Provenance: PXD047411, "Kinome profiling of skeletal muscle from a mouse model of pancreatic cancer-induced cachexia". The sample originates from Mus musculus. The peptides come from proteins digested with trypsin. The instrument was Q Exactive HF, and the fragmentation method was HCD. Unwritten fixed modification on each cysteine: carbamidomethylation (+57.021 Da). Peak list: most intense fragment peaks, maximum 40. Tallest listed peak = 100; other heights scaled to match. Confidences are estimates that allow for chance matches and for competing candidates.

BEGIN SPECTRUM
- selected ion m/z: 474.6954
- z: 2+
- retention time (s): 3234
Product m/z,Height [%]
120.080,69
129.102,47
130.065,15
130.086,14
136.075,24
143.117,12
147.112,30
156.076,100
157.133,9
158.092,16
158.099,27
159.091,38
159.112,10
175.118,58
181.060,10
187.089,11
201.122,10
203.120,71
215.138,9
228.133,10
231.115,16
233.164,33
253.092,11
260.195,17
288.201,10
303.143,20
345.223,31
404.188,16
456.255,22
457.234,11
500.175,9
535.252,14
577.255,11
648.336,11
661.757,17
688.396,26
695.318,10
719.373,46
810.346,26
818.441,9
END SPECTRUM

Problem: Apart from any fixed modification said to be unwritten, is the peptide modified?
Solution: No modifications to list.

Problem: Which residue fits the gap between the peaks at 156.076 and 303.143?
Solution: The spacing comes out at 147.067. That corresponds to phenylalanine (F), residue mass 147.068.

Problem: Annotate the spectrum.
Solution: 156.076: y1 +H, 303.143: y2 +F, 404.188: y3 +T, 120.080: immonium F, 159.091: immonium W

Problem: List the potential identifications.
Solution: QDDWTFH (0.90)

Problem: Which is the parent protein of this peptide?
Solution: NADH dehydrogenase [ubiquinone] 1 alpha subcomplex subunit 10, mitochondrial (Ndufa10, Q99LC3), residues 286 to 292.